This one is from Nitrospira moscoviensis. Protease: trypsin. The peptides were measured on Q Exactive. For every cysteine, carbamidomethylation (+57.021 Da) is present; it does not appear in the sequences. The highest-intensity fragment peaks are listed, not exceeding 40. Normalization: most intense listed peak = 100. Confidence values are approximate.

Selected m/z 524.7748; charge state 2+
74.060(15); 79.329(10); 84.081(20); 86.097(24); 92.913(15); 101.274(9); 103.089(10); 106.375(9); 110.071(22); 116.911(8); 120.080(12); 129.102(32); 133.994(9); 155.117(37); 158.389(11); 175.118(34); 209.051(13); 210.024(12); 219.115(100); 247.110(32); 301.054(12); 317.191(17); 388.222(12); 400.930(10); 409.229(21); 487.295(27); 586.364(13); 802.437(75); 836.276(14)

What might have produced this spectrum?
{"M(+15.99)VSEVVAAAR": "99%"}

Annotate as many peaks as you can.
y_1 (175.118) | y_3 (317.191) | y_5 (487.295) | y_6 (586.364) | y_8 (802.437) | b_2 (247.110) | a_2 (219.115)

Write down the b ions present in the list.
b2.

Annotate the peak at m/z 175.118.
m/z 175.118 is labelled y_1, which refers to the last residue (R), charge 1+.

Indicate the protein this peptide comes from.
2-C-methyl-D-erythritol 4-phosphate cytidylyltransferase (ispD, A0A0K2GGX3), residues 101 to 110.

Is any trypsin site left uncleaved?
None present.